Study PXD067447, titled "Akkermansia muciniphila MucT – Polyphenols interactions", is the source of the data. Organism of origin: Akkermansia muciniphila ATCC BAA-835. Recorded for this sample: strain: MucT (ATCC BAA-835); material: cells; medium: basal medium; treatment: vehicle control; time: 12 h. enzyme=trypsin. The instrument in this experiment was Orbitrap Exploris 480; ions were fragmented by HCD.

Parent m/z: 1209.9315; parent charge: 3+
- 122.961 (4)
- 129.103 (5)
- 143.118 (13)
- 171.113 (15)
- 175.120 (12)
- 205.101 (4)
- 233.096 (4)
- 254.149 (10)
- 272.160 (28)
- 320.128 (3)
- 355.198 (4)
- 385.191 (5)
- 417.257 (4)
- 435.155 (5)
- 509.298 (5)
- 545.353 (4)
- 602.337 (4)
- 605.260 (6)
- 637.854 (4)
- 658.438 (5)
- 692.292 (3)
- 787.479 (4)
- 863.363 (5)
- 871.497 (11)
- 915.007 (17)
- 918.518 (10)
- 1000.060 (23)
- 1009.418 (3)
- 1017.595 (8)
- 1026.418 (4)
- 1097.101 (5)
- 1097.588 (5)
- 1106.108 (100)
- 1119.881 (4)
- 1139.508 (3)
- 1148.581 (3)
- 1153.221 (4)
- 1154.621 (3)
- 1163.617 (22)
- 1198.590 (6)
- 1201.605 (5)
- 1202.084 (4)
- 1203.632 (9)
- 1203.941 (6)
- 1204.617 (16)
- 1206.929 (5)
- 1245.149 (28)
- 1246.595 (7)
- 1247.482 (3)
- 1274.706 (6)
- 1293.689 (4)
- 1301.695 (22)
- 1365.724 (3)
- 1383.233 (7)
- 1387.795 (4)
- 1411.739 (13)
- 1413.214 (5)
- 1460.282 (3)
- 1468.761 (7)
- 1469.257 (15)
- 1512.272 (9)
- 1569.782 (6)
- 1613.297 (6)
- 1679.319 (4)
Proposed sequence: AVTMSDSNGYIYDPDGISPEKLAWVMELKNKR (very strong, 99%)
Mods: none | Share of listed intensity explained: 83% | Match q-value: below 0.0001 | Observed mass: 3626.773 Da
Fragment ions: 1106.108 = y19++, 1245.149 = y21++, 272.160 = b3+, 1000.060 = y17++, 1163.617 = y20++, 1301.695 = y22++, 915.007 = y15++, 171.113 = b2+, 1469.257 = y25++ M+1, 143.118 = a2+, 1411.739 = y24++, 175.120 = y1+, 871.497 = y14++, 254.149 = b3-H2O+, 918.518 = y7+, 1512.272 = y26++, 1017.595 = y8+, 1468.761 = y25++, 1383.233 = y23++, 1203.941 = precursor-H2O+++, 1569.782 = y27++, 1274.706 = y10+, 1613.297 = y28++, 605.260 = b6+, 385.191 = b4-H2O+, 658.438 = y5+, 435.155 = int(TMSD), 509.298 = y8++, 863.363 = b9+, 1097.101 = y19-H2O++, 1097.588 = y19-NH3++, 787.479 = y6+, 1026.418 = b10+, 233.096 = int(TM), 637.854 = y10++, 417.257 = y3+, 545.353 = y4+, 355.198 = int(PEK), 205.101 = int(TM-CO), 1387.795 = y11+, 602.337 = y9++, 692.292 = b7+, 1139.508 = b11+, 1154.621 = y20-H2O++, 320.128 = int(TMS)